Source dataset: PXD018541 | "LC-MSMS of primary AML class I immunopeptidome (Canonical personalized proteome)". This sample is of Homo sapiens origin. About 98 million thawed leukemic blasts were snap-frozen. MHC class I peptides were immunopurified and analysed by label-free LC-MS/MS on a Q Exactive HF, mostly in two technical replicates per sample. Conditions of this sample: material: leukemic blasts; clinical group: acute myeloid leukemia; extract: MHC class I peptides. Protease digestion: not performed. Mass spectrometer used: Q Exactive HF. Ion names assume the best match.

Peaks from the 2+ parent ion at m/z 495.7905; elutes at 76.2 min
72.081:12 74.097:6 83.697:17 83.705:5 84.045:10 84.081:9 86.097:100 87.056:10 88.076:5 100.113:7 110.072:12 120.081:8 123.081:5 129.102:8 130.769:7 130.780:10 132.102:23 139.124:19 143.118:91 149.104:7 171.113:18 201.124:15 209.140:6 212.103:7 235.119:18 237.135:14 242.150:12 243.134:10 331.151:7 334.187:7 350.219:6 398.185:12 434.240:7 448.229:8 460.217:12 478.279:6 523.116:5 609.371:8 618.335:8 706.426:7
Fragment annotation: 132.102 [y1 +I]; 609.371 [y5]; 706.426 [y6 +P]; 171.113 [b2 +GI]; 618.335 [b6]; 242.150 [y2-H2O]; 243.134 [y2-NH3]; 143.118 [a2]; 209.140 [int. HV-CO]; 212.103 [int. NP]; 235.119 [int. PH]; 237.135 [int. HV]; 334.187 [int. PHV]; 350.219 [int. HVL]; 448.229 [int. NPHV]; 478.279 [int. HVLQ]; 72.081 [imm(V)]; 84.045 [imm(Q-NH3)]; 86.097 [imm(L/I)]; 87.056 [imm(N)]; 110.072 [imm(H)]
Peptide call: GINPHVLQI, 99%
Modifications: none
Molecular formula: C45H75N13O12
Mass error: +0.6 ppm
Intensity explained: 69%
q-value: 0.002
Taxon: Homo sapiens
Residues the ladder does not order: G1-I2, H5-V6, L7-Q8